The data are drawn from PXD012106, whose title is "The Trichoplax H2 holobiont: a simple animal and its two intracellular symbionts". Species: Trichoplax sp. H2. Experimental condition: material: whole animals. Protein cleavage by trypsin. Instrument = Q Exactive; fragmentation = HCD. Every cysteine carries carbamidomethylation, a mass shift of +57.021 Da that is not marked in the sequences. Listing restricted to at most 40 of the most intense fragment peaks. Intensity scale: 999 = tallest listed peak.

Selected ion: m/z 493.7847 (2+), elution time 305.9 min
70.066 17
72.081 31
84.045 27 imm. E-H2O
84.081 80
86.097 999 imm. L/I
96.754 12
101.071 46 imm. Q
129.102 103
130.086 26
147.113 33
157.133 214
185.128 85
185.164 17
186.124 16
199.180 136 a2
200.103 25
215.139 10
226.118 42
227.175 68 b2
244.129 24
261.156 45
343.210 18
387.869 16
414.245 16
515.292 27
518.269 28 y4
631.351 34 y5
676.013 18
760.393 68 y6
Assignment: LLELQNTR
Chance of being right: 90%
Mods: none
Elemental formula: C42H75N13O14
Calculated monoisotopic mass: 985.5556 Da
Precursor error: -0.8 ppm
Cleavages seen: 3 of 7
Protein: Ferritin (TRIADDRAFT_37648, B3RTK1)
Neutral mass: 985.555 Da
Residues the ladder does not order: Q5-R8